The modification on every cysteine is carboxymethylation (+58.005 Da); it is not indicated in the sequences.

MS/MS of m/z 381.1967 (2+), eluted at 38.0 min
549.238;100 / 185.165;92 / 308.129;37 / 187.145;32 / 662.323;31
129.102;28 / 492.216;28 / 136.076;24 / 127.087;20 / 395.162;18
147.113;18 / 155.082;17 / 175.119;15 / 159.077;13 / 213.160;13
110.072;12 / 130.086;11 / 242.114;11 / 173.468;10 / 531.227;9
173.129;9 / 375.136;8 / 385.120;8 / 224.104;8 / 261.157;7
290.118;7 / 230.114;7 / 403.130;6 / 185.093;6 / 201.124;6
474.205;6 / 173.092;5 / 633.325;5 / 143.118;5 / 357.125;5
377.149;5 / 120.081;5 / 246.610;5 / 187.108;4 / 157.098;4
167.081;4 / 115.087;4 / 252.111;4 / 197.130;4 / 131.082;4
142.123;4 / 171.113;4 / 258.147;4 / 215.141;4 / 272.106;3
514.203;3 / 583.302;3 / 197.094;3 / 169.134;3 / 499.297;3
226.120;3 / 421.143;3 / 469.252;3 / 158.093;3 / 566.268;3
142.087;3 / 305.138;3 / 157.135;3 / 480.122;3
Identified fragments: 147.113 y1 +K, 308.129 y2 +C, 395.162 y3 +S, 492.216 y4 +P, 246.610 y4++, 549.238 y5 +G, 662.323 y6 +L, 213.160 b2 +VL, 129.102 y1-H2O, 130.086 y1-NH3, 290.118 y2-H2O, 377.149 y3-H2O, 474.205 y4-H2O, 531.227 y5-H2O, 185.165 a2, 127.087 internal-GP-CO, 143.118 internal-LG-CO, 155.082 internal-GP, 157.098 internal-PS-CO, 167.081 internal-PS-H2O, 171.113 internal-LG, 185.093 internal-PS, 224.104 internal-GPS-H2O, 242.114 internal-GPS, 403.130 internal-GPSC
Call: VLGPSCK [99%]
Mods: only the fixed ones | Mass error: -0.1 ppm | Explained intensity: 66% | Bonds covered: 6 of 6 | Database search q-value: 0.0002 | Observed mass: 760.379 Da | Order taken from the database: none

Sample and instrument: In terms of species, the sample is from Homo sapiens. Sample conditions: material: immortalized podocytes, streptavidin pulldown; treatment: BioID bait Rac1; genotype: wild type. Peptides were produced with trypsin as the protease. Source instrument: Orbitrap Fusion.